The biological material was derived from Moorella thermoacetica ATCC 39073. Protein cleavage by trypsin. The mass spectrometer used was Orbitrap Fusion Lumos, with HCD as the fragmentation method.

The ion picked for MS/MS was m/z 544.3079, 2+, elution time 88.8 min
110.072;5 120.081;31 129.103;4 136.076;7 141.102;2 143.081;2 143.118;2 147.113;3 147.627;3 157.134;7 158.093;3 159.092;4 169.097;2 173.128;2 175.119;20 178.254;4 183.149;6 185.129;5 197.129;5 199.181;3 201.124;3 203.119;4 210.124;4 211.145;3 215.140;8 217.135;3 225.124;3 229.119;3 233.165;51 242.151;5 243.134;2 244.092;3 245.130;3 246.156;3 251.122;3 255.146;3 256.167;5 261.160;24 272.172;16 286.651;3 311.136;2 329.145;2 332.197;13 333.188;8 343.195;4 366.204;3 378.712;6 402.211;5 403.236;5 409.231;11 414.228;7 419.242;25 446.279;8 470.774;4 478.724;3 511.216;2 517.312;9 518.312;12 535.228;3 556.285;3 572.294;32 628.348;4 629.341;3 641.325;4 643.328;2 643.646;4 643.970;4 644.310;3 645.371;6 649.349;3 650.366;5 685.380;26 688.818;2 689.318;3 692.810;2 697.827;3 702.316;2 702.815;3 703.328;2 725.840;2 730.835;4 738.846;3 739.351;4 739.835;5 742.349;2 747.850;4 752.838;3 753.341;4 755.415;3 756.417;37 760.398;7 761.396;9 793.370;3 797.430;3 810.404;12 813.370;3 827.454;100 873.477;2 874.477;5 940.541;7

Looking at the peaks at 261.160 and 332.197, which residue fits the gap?
The residue mass of alanine (A) is 71.037, which matches the gap of 71.037.

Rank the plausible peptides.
{"FLAALYHPR": "99%"}

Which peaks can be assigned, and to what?
110.072 immonium H, 120.081 immonium F, 136.076 immonium Y, 143.081 internal AA, 157.134 internal LA-CO, 158.093 y1-NH3, 175.119 y1, 185.129 internal LA, 233.165 a2, 255.146 y2-NH3, 256.167 internal LAA, 261.160 b2, 272.172 y2, 286.651 y4 2+, 332.197 b3, 343.195 y5 2+, 378.712 y6 2+, 403.236 b4, 409.231 y3, 414.228 y7 2+, 470.774 y8 2+, 572.294 y4, 685.380 y5, 756.417 y6, 827.454 y7, 940.541 y8